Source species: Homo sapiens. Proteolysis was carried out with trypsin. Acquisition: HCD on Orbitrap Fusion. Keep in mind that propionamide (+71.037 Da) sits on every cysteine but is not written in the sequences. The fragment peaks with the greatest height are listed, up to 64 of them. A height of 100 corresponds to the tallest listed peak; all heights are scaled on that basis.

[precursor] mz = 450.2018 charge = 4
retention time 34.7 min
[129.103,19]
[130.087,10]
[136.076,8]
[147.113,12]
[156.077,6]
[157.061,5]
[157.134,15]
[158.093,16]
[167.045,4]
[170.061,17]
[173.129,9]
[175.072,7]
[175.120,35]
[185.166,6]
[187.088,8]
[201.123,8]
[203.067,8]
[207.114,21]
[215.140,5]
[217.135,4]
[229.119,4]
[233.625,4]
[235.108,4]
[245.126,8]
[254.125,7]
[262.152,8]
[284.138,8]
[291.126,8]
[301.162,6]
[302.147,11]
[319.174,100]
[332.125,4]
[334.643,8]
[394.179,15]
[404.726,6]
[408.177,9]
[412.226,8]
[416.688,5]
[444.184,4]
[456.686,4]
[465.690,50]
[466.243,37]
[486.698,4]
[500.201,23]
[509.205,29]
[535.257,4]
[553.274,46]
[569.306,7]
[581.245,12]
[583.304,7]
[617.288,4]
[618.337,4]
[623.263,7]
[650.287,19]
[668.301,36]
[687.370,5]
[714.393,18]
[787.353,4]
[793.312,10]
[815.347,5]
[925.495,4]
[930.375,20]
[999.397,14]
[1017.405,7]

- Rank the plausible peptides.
  HGRDDSFDSLDSFGSR (99%)

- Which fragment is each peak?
  - y3+, 319.174
- b8++, 465.690
- y5+, 553.274
- y4+, 466.243
- y6+, 668.301
- y1+, 175.120
- b9++, 509.205
- b9-H2O++, 500.201
- internal SF-CO, 207.114
- b8+, 930.375
- y6-H2O+, 650.287
- y1-NH3+, 158.093
- b9-H2O+, 999.397
- b5+, 581.245
- y3-NH3+, 302.147
- internal SL-CO, 173.129
- b7++, 408.177
- b6++, 334.643
- internal DS, 203.067
- b5++, 291.126
- y2-NH3+, 245.126
- y2+, 262.152
- internal SL, 201.123
- b11++, 623.263
- b9+, 1017.405
- internal DS-CO, 175.072
- y3-H2O+, 301.162
- b4+++, 156.077
- b7+, 815.347
- b8-H2O++, 456.686
- a7+, 787.353
- internal SF, 235.108
- internal LD, 229.119
- internal GRDD, 444.184
- y4++, 233.625

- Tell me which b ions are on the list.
  b4, b5, b6, b7, b8, b9 and b11.

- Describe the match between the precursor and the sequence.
  Computed m/z 450.2001, giving +3.7 ppm error.

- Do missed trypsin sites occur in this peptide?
  1 left uncut: after R3.